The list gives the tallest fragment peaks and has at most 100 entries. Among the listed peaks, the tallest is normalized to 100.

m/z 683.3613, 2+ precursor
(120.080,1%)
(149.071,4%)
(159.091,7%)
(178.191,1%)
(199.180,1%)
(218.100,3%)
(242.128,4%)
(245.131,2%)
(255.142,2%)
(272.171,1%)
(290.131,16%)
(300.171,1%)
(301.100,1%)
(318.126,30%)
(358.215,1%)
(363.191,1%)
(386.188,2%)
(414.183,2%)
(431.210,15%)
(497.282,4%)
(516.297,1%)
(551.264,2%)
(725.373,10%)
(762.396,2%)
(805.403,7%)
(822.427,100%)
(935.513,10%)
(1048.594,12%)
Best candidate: WMLLPPMPQPR
Posterior probability: 0.99
Mods: none | Error: -1.2 ppm | Backbone bonds with an ion: 6 of 10 | Measured neutral mass: 1364.708 Da
Interpreted peaks: 159.091 imm. W, 245.131 int. ML, 255.142 y2-NH3, 272.171 y2, 290.131 a2, 318.126 b2, 358.215 int. MLL, 363.191 y6^2+, 431.210 b3, 497.282 y4, 551.264 int. PPMPQ, 725.373 y6, 805.403 y7-NH3, 822.427 y7, 935.513 y8, 1048.594 y9

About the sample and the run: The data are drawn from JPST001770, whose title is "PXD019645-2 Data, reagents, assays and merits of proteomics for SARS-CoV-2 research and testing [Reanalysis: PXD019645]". Cell line proteomes, deep-scale with peptide fractionation; LC-MS/MS on an Orbitrap Fusion Lumos; reanalysed with MaxQuant. The digesting enzyme was trypsin. Acquired on Orbitrap Fusion Lumos.